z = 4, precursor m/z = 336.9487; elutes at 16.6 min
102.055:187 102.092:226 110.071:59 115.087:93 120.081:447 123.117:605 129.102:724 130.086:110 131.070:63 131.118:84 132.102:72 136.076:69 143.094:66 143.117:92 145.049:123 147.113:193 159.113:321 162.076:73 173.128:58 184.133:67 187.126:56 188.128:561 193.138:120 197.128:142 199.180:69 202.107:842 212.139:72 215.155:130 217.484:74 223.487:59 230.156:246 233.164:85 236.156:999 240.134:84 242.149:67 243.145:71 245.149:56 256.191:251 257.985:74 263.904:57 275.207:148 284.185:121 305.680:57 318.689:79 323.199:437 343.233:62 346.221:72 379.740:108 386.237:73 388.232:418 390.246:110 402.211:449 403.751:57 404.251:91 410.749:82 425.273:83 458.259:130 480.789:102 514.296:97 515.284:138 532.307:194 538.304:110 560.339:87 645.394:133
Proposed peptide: KTLDEILQEKK
Assignment confidence: almost certain
Formula: C59H105N15O20; Calculated monoisotopic mass: 1343.7660 Da; Mass error: -0.2 ppm; Neutral mass: 1343.766 Da; Order not shown by the fragments: K1-L3
Interpreted peaks:
102.055 187 imm(E)
102.092 226 unassigned
110.071 59 unassigned
115.087 93 unassigned
120.081 447 unassigned
123.117 605 unassigned
129.102 724 y1-H2O
130.086 110 y1-NH3
131.070 63 unassigned
131.118 84 unassigned
132.102 72 unassigned
136.076 69 unassigned
143.094 66 unassigned
143.117 92 unassigned
145.049 123 unassigned
147.113 193 y1
159.113 321 unassigned
162.076 73 unassigned
173.128 58 unassigned
184.133 67 unassigned
187.126 56 unassigned
188.128 561 unassigned
193.138 120 unassigned
197.128 142 unassigned
199.180 69 unassigned
202.107 842 unassigned
212.139 72 b2-H2O
215.155 130 unassigned
217.484 74 unassigned
223.487 59 unassigned
230.156 246 unassigned
233.164 85 unassigned
236.156 999 unassigned
240.134 84 unassigned
242.149 67 unassigned
243.145 71 unassigned
245.149 56 unassigned
256.191 251 unassigned
257.985 74 unassigned
263.904 57 unassigned
275.207 148 y2
284.185 121 unassigned
305.680 57 unassigned
318.689 79 unassigned
323.199 437 y5++
343.233 62 b3
346.221 72 unassigned
379.740 108 y6++
386.237 73 y3-H2O
388.232 418 unassigned
390.246 110 unassigned
402.211 449 unassigned
403.751 57 unassigned
404.251 91 y3
410.749 82 unassigned
425.273 83 unassigned
458.259 130 b4
480.789 102 unassigned
514.296 97 y4-H2O
515.284 138 y4-NH3
532.307 194 y4
538.304 110 unassigned
560.339 87 unassigned
645.394 133 y5

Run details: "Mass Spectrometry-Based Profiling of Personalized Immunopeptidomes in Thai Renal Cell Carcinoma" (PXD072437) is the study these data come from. In terms of species, the sample is from Homo sapiens. The peptides were not produced by a protease digestion step. The measurements were made on Q Exactive HF.